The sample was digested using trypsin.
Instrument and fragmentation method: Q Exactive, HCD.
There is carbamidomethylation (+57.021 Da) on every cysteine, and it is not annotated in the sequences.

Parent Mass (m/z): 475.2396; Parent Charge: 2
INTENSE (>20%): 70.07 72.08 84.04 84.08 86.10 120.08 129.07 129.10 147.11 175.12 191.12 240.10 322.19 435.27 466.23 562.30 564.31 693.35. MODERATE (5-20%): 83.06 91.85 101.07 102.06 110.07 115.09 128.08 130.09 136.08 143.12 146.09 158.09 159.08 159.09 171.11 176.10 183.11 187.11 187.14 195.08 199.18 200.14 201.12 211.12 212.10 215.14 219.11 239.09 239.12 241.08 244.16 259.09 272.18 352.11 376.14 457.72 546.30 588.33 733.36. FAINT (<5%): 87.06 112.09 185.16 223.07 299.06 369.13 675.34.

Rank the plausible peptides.
QQEELFR
Match confidence: 99%

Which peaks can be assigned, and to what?
  84.04 immonium E-H2O
  86.10 immonium L/I
  101.07 a1
  102.06 immonium E
  112.09 immonium R-NH3
  120.08 immonium F
  158.09 y1-NH3
  175.12 y1
  239.12 b2-H2O
  240.10 b2-NH3
  241.08 EE-H2O internal
  259.09 EE internal
  322.19 y2
  435.27 y3
  466.23 p-H2O++
  546.30 y4-H2O
  564.31 y4
  675.34 y5-H2O
  693.35 y5